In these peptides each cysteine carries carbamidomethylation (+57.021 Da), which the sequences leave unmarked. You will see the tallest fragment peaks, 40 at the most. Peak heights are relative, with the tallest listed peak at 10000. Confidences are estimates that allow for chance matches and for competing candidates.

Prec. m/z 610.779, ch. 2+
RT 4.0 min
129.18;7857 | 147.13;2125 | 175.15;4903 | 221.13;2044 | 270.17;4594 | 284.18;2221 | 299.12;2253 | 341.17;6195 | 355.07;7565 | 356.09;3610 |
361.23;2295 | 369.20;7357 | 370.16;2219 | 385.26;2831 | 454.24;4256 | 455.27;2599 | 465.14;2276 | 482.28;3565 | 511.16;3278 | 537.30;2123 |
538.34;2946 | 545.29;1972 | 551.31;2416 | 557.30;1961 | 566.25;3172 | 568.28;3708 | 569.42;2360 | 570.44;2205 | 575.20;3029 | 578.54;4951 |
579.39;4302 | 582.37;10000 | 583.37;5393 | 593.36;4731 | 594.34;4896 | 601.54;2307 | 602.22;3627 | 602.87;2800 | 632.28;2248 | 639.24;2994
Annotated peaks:
147.13	y1+
284.18	y2+
568.28	y4+
639.24	y5+
341.17	b3+
454.24	b4+
582.37	b5+
129.18	y1-H2O+
551.31	y4-NH3+
Potential peptides:
* (-17.03)-QNDLQAM(+15.99)HHK, 99%
PTMs: cyclisation to pyroglutamate on the N-terminus and oxidation on M7 | Chemical formula: C50H77N17O17S | Protein match: Dihydroorotate dehydrogenase (quinone) (pyrD, P0A7E2) | Location: 201-210 | Species: Escherichia coli | Measured neutral mass: 1219.543 Da | Order not fixed by the main ion series: Q1-D3, M7-H8

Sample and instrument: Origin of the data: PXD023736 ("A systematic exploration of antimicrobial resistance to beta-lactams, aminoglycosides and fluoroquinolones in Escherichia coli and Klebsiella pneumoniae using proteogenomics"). The biological source of the sample is Escherichia coli. The sample: material: cell pellet; medium: Mueller-Hinton II broth; time: overnight culture. Cleavage enzyme: trypsin. Precursors were fragmented using HCD; instrument: Orbitrap Fusion Lumos. Low-resolution MS/MS; allow 0.5 m/z on fragment masses.